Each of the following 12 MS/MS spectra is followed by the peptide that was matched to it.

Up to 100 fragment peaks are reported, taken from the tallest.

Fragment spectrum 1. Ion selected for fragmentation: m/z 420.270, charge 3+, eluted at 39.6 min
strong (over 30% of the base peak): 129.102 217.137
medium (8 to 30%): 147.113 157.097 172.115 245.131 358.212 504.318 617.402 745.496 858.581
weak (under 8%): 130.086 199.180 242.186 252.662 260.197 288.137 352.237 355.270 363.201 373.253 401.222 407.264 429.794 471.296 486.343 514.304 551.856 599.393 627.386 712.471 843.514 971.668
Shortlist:
* GVMILKLPFLK (confidence 0.99)
PTMs: none
Observed mass: 1257.788 Da
Peaks accounted for:
m/z 147.113: y1
m/z 260.197: y2
m/z 407.264: y3
m/z 504.318: y4
m/z 252.662: y4++
m/z 617.402: y5
m/z 745.496: y6
m/z 373.253: y6++
m/z 858.581: y7
m/z 429.794: y7++
m/z 971.668: y8
m/z 551.856: y9++
m/z 157.097: b2
m/z 288.137: b3
m/z 401.222: b4
m/z 514.304: b5
m/z 130.086: y1-NH3
m/z 242.186: y2-H2O
m/z 129.102: a2
m/z 217.137: internal-MI-CO
m/z 245.131: internal-MI
m/z 355.270: internal-ILK
m/z 358.212: internal-MIL
m/z 471.296: internal-LPFL

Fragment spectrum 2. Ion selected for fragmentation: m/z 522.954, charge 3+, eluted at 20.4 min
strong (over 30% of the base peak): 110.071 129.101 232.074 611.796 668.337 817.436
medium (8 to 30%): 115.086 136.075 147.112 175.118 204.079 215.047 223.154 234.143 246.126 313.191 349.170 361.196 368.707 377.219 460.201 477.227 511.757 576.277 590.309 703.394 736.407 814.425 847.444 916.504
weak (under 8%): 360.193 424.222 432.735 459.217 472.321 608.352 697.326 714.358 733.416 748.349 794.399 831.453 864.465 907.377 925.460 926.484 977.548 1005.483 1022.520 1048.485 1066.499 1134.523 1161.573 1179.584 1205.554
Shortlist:
* KLHGTAQQLLQDSK (confidence 0.99)
PTMs: none
Observed mass: 1565.840 Da
Peaks accounted for:
m/z 147.112: y1
m/z 234.143: y2
m/z 349.170: y3
m/z 477.227: y4
m/z 590.309: y5
m/z 703.394: y6
m/z 831.453: y7
m/z 608.352: b6
m/z 736.407: b7
m/z 368.707: b7++
m/z 864.465: b8
m/z 432.735: b8++
m/z 977.548: b9
m/z 129.101: y1-H2O
m/z 459.217: y4-H2O
m/z 460.201: y4-NH3
m/z 814.425: y7-NH3
m/z 360.193: b7-NH3++
m/z 847.444: b8-NH3
m/z 424.222: b8-NH3++
m/z 110.071: H immonium

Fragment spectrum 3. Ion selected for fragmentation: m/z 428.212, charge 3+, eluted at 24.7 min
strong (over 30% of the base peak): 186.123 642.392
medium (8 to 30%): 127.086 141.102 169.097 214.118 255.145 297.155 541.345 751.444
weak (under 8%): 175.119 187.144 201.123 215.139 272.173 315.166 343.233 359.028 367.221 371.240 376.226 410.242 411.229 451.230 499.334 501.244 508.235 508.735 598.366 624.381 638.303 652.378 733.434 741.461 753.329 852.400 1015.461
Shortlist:
* LGPYVDHYYR (confidence 0.90)
PTMs: none
Observed mass: 1281.614 Da
Peaks accounted for:
m/z 175.119: y1
m/z 501.244: y3
m/z 638.303: y4
m/z 753.329: y5
m/z 852.400: y6
m/z 1015.461: y7
m/z 508.235: y7++
m/z 508.735: y7++ isotope

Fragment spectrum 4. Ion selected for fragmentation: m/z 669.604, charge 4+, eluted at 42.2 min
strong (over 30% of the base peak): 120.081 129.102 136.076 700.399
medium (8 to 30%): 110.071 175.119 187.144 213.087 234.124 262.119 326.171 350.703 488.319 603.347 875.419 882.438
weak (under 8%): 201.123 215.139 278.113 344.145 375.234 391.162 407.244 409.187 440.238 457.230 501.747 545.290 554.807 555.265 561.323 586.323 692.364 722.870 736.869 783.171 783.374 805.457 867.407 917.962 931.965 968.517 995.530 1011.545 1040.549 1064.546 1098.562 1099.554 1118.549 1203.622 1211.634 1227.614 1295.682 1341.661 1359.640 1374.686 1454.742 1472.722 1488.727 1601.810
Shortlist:
* NFFNELSHKGNAIYNLLPDIISR (confidence 0.99)
PTMs: none
Observed mass: 2674.387 Da
Peaks accounted for:
m/z 175.119: y1
m/z 375.234: y3
m/z 488.319: y4
m/z 603.347: y5
m/z 700.399: y6
m/z 350.703: y6++
m/z 407.244: y7++
m/z 262.119: b2
m/z 409.187: b3
m/z 1359.640: b12
m/z 1472.722: b13
m/z 736.869: b13++
m/z 875.419: b15++
m/z 931.965: b16++
m/z 586.323: y5-NH3
m/z 234.124: a2
m/z 201.123: internal-LS
m/z 213.087: internal-PD
m/z 278.113: internal-YN
m/z 326.171: internal-LPD
m/z 391.162: internal-FNE
m/z 110.071: H immonium
m/z 120.081: F immonium
m/z 136.076: Y immonium

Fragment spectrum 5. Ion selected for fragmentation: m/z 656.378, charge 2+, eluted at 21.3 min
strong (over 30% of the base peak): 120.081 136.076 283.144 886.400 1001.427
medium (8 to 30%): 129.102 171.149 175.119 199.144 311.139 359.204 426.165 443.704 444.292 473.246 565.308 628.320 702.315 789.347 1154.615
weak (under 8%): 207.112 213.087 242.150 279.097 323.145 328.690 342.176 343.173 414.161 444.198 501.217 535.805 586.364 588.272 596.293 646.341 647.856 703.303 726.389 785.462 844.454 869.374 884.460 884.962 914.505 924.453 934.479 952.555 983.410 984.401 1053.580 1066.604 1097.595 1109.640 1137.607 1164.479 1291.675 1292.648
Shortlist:
* IQREQALLNAR (confidence 0.90)
PTMs: none
Observed mass: 1310.741 Da
Peaks accounted for:
m/z 175.119: y1
m/z 586.364: y5
m/z 785.462: y7
m/z 914.505: y8
m/z 535.805: y9++
m/z 242.150: b2
m/z 726.389: b6
m/z 952.555: b8
m/z 1066.604: b9
m/z 343.173: y3-NH3
m/z 1053.580: y9-NH3

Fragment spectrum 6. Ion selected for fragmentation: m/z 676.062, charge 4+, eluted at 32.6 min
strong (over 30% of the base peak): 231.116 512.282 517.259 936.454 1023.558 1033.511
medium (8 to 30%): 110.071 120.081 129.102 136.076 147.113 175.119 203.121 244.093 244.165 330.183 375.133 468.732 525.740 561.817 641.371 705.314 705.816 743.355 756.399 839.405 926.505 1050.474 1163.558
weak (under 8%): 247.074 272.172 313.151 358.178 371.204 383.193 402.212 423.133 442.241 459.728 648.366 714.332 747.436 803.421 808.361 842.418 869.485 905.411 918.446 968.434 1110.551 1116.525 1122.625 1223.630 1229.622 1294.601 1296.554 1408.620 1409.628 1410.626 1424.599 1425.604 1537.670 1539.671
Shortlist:
* IGDWQHAQNIMDQMPPYYAASHK (confidence 0.99)
PTMs: none
Observed mass: 2700.219 Da
Peaks accounted for:
m/z 147.113: y1
m/z 371.204: y3
m/z 442.241: y4
m/z 839.405: y7
m/z 936.454: y8
m/z 468.732: y8++
m/z 1033.511: y9
m/z 517.259: y9++
m/z 1050.474: b9
m/z 525.740: b9++
m/z 1163.558: b10
m/z 1294.601: b11
m/z 1409.628: b12
m/z 705.314: b12++
m/z 1537.670: b13
m/z 129.102: y1-H2O
m/z 918.446: y8-H2O
m/z 459.728: y8-H2O++
m/z 358.178: internal-PPY
m/z 375.133: internal-MDQ
m/z 110.071: H immonium
m/z 136.076: Y immonium
m/z 705.816: b12++ isotope
m/z 1410.626: b12 isotope

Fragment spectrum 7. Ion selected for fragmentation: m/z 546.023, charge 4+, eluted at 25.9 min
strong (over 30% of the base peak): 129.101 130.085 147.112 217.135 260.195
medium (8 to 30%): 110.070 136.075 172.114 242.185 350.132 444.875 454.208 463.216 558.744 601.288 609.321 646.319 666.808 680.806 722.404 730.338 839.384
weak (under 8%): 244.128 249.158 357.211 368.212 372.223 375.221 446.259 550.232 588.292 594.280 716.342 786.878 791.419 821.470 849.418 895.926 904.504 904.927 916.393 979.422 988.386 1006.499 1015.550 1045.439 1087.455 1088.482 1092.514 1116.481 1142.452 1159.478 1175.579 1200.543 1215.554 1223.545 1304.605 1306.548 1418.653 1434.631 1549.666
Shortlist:
* MLKDKFNEC[Carbamidomethyl]GHVLYADIK (confidence 0.99)
PTMs: carbamidomethylation on C9
Observed mass: 2180.063 Da
Peaks accounted for:
m/z 147.112: y1
m/z 260.195: y2
m/z 375.221: y3
m/z 446.259: y4
m/z 609.321: y5
m/z 722.404: y6
m/z 821.470: y7
m/z 1015.550: y9
m/z 1175.579: y10
m/z 588.292: y10++
m/z 1418.653: y12
m/z 904.927: y15++
m/z 646.319: y16+++
m/z 1006.499: b8
m/z 1223.545: b10
m/z 680.806: b11++
m/z 454.208: b11+++
m/z 730.338: b12++
m/z 786.878: b13++
m/z 129.101: y1-H2O
m/z 130.085: y1-NH3
m/z 242.185: y2-H2O
m/z 357.211: y3-H2O
m/z 895.926: y15-H2O++
m/z 217.135: a2
m/z 244.128: internal-KD
m/z 350.132: internal-YAD
m/z 372.223: internal-KDK
m/z 463.216: internal-LYAD
m/z 110.070: H immonium
m/z 136.075: Y immonium

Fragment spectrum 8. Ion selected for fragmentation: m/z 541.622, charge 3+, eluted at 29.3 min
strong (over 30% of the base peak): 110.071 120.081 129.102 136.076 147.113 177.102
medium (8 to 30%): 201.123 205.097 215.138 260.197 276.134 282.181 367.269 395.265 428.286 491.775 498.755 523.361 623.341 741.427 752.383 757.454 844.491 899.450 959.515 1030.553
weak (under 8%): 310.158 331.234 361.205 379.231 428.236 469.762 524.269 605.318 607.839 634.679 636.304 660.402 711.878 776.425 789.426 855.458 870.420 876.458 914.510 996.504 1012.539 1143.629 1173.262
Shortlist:
* GFGFAIADSPTGQKVK (confidence 0.99)
PTMs: none
Observed mass: 1621.844 Da
Peaks accounted for:
m/z 147.113: y1
m/z 660.402: y6
m/z 757.454: y7
m/z 379.231: y7++
m/z 844.491: y8
m/z 959.515: y9
m/z 1030.553: y10
m/z 1143.629: y11
m/z 607.839: y12++
m/z 205.097: b2
m/z 129.102: y1-H2O
m/z 1012.539: y10-H2O
m/z 177.102: a2
m/z 276.134: internal-GFA
m/z 120.081: F immonium

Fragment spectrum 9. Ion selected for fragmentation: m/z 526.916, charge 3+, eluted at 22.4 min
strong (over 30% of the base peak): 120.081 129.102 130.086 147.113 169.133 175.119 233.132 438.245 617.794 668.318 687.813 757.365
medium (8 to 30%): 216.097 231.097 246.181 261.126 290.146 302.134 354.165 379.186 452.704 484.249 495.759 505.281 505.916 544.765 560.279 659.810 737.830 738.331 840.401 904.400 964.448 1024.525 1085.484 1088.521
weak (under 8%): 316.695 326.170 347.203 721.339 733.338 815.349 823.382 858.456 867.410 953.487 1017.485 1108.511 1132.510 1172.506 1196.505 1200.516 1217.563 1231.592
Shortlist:
* M[Oxidation]LTEAIM[Oxidation]HDC[Carbamidomethyl]VVK (confidence 0.99)
PTMs: oxidation on M1, oxidation on M7 and carbamidomethylation on C10
Observed mass: 1577.726 Da
Peaks accounted for:
m/z 147.113: y1
m/z 246.181: y2
m/z 505.281: y4
m/z 757.365: y6
m/z 379.186: y6++
m/z 904.400: y7
m/z 452.704: y7++
m/z 1017.485: y8
m/z 1088.521: y9
m/z 544.765: y9++
m/z 1217.563: y10
m/z 659.810: y11++
m/z 261.126: b2
m/z 129.102: y1-H2O
m/z 130.086: y1-NH3
m/z 840.401: y7-CH4SO
m/z 953.487: y8-CH4SO
m/z 1024.525: y9-CH4SO
m/z 233.132: a2
m/z 302.134: internal-TEA

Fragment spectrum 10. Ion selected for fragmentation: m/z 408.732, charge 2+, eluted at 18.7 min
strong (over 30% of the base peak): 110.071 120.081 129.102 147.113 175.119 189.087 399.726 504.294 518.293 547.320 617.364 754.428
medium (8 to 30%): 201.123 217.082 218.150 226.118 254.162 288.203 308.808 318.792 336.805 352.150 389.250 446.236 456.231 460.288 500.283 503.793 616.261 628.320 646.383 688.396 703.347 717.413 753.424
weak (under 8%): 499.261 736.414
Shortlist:
* QAVETLR (confidence 0.99)
PTMs: none
Observed mass: 815.449 Da
Peaks accounted for:
m/z 175.119: y1
m/z 288.203: y2
m/z 389.250: y3
m/z 518.293: y4
m/z 617.364: y5
m/z 688.396: y6
m/z 500.283: y4-H2O
m/z 399.726: p-H2O++

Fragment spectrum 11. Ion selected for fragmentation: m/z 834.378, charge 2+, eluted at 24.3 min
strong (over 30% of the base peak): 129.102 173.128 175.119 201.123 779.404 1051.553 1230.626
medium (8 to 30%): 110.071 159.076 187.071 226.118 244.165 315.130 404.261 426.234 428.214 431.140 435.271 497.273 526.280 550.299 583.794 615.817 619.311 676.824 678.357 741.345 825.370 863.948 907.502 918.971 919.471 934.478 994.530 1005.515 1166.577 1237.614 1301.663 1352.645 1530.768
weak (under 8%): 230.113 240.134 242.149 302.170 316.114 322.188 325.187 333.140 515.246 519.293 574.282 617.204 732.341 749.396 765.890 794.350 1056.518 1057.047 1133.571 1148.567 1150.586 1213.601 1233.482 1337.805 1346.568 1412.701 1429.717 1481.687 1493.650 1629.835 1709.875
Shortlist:
* GEEDADGSKTQDLFR (confidence 0.99)
PTMs: none
Observed mass: 1666.741 Da
Peaks accounted for:
m/z 175.119: y1
m/z 322.188: y2
m/z 435.271: y3
m/z 550.299: y4
m/z 678.357: y5
m/z 779.404: y6
m/z 907.502: y7
m/z 994.530: y8
m/z 1051.553: y9
m/z 526.280: y9++
m/z 1166.577: y10
m/z 583.794: y10++
m/z 1237.614: y11
m/z 619.311: y11++
m/z 1352.645: y12
m/z 676.824: y12++
m/z 1481.687: y13
m/z 741.345: y13++
m/z 187.071: b2
m/z 316.114: b3
m/z 431.140: b4
m/z 617.204: b6
m/z 1233.482: b12
m/z 1346.568: b13
m/z 1493.650: b14
m/z 1148.567: y10-H2O
m/z 732.341: y13-H2O++
m/z 159.076: a2
m/z 825.370: p-H2O++
m/z 230.113: internal-TQ

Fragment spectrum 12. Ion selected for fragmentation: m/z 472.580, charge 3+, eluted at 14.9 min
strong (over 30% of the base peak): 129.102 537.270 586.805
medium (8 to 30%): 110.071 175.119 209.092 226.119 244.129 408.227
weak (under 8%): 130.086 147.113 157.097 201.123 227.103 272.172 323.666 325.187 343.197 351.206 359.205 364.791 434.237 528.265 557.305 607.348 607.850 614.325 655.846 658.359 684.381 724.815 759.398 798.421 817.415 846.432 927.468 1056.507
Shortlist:
* DKVEENSVRSPR (confidence 0.99)
PTMs: none
Observed mass: 1414.718 Da
Peaks accounted for:
m/z 175.119: y1
m/z 272.172: y2
m/z 359.205: y3
m/z 351.206: y6++
m/z 408.227: y7++
m/z 537.270: y9++
m/z 586.805: y10++
m/z 434.237: y11+++
m/z 244.129: b2
m/z 343.197: b3
m/z 684.381: y6-NH3
m/z 798.421: y7-NH3
m/z 927.468: y8-NH3
m/z 1056.507: y9-NH3
m/z 528.265: y9-H2O++
m/z 226.119: b2-H2O
m/z 227.103: b2-NH3
m/z 325.187: b3-H2O

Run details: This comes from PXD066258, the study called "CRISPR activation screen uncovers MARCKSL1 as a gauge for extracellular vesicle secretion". Source species: Homo sapiens. Proteins were cut into peptides with trypsin. Fragmentation mode: HCD.